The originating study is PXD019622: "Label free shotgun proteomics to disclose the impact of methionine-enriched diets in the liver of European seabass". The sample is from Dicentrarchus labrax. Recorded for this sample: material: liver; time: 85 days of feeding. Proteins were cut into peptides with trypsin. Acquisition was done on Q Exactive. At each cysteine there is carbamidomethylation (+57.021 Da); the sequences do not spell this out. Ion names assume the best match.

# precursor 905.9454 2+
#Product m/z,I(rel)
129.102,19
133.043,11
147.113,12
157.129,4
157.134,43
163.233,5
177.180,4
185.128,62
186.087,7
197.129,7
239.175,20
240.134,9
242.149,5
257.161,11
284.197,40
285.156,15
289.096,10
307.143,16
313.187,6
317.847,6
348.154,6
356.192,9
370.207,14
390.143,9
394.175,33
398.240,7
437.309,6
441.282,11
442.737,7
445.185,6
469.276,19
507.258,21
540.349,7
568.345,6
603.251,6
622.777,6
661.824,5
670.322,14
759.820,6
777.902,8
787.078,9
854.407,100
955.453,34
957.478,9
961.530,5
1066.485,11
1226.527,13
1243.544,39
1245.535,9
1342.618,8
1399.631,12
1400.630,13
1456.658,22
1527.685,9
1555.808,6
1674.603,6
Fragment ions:
- 147.113: y1 +K
- 307.143: y2 +C
- 394.175: y3 +S
- 507.258: y4 +L
- 670.322: y5 +Y
- 854.407: y7 +PS
- 955.453: y8 +T
- 1243.544: y10 +CQ
- 1342.618: y11 +V
- 1399.631: y12 +G
- 1456.658: y13 +G
- 1527.685: y14 +A
- 185.128: b2 +AL
- 284.197: b3 +V
- 469.276: b6 +AGG
- 568.345: b7 +V
- 957.478: b10 +CQT
- 129.102: y1-H2O
- 1066.485: y9-NH3
- 1226.527: y10-NH3
- 157.134: a2
- 441.282: a6
- 540.349: a7
- 186.087: internal AGG
- 285.156: internal VAGG
- 289.096: internal CQ
- 348.154: internal PSY
- 390.143: internal CQT
- 445.185: internal GVCQ
- 133.043: imm(C(cam))
- 1400.630: y12 13C
Interpretation: ALVAGGVCQTPSYLSCK
Estimated probability: 0.99
PTMs: only the fixed ones | Chemical formula: C77H127N21O25S2 | Theoretical neutral mass: 1809.8753 Da | Intensity explained: 77% | Bond coverage: 13 of 16 | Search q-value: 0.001 | Precursor neutral mass: 1809.876 Da | Peptide ends: one end was not made by the enzyme | Order not shown by the fragments: A1-L2, C8-Q9, P11-S12